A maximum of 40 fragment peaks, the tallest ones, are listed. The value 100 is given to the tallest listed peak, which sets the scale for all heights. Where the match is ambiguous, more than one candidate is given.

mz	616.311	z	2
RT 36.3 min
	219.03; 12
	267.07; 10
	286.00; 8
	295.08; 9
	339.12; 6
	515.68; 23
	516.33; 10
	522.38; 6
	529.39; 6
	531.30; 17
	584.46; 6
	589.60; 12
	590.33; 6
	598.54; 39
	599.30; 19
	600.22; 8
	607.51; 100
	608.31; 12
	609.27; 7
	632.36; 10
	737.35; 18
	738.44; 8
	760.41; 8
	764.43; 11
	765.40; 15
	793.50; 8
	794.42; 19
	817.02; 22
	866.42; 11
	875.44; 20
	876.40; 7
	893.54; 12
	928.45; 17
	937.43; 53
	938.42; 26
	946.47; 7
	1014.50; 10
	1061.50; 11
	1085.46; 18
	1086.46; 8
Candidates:
1. GLDADQTEAAIK (prob. 99%)
Molecular formula: C51H86N14O21; Calculated monoisotopic mass: 1230.6092 Da; Bond coverage: 7 of 11; Order not shown by the fragments: G1-L2, E8-I11
What each peak is: {"531.30": "y5", "632.36": "y6", "760.41": "y7", "875.44": "y8", "946.47": "y9", "1061.50": "y10", "286.00": "b3", "1085.46": "b11", "928.45": "y9-18", "522.38": "y10-18^2", "339.12": "b4-18", "607.51": "precursor-18^2", "876.40": "y8 13C", "1086.46": "b11 13C"}

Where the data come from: Protease: trypsin. Instrument used: LTQ Orbitrap Velos. Fragmentation used: CID. Fragment tolerance: 0.5 m/z.